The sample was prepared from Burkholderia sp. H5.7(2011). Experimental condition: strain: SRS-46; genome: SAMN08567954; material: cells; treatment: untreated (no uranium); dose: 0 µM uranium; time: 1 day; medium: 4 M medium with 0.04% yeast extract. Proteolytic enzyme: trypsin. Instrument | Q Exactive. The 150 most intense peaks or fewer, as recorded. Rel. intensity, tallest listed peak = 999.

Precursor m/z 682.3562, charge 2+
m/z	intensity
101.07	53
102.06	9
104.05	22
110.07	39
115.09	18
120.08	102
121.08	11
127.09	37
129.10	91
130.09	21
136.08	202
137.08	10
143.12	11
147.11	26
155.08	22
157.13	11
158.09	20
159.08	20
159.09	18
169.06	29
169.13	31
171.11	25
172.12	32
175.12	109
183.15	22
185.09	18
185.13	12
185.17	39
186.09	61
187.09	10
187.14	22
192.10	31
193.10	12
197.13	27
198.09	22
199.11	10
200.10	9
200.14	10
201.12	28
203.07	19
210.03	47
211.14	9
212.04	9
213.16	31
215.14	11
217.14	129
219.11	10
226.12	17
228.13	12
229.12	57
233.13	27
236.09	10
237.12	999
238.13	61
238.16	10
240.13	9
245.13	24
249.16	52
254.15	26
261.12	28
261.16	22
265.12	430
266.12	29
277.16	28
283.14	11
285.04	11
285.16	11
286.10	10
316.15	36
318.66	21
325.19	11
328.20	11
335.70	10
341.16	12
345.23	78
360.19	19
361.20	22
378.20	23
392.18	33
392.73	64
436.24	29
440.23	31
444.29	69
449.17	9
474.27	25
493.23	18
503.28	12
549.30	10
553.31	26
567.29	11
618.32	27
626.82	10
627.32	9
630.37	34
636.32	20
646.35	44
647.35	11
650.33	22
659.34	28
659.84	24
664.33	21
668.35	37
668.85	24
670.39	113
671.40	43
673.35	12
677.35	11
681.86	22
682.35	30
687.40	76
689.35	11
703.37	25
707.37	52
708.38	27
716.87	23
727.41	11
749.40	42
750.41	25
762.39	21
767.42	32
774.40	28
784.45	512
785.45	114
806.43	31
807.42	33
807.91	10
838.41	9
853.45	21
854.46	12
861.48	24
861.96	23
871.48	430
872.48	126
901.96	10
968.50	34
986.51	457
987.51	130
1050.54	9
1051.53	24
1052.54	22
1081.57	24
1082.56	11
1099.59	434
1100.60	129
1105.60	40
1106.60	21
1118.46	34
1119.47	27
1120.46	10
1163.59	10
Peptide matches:
* TYLDSPGWVGIR (99%)
PTMs: none
Chemical formula: C63H94N16O18
Calculated monoisotopic mass: 1362.6932 Da
Intensity explained: 66%
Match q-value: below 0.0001
Measured neutral mass: 1362.698 Da
Assignments: 127.09 = int PG-CO | 136.08 = imm. Y | 137.08 = imm. Y 13C | 143.12 = int GI-CO | 155.08 = int PG | 158.09 = y1-NH3 | 159.09 = imm. W | 171.11 = int GI | 175.12 = y1 | 185.09 = int SP | 201.12 = int LD-CO | 203.07 = int DS | 229.12 = int LD | 237.12 = a2 | 238.13 = a2 13C | 249.16 = int YL-CO | 265.12 = b2 | 266.12 = b2 13C | 277.16 = int YL | 316.15 = int LDS | 328.20 = y3-NH3 | 341.16 = int PGW | 345.23 = y3 | 360.19 = b3-H2O | 378.20 = b3 | 392.18 = int YLD | 392.73 = y7++ | 436.24 = y8++ | 440.23 = int PGWV | 444.29 = y4 | 493.23 = b4 | 630.37 = y5 | 673.35 = precursor-H2O++ | 687.40 = y6 | 767.42 = y7-NH3 | 784.45 = y7 | 785.45 = y7 13C | 871.48 = y8 | 872.48 = y8 13C | 968.50 = y9-H2O | 986.51 = y9 | 987.51 = y9 13C | 1082.56 = y10-NH3 | 1099.59 = y10 | 1100.60 = y10 13C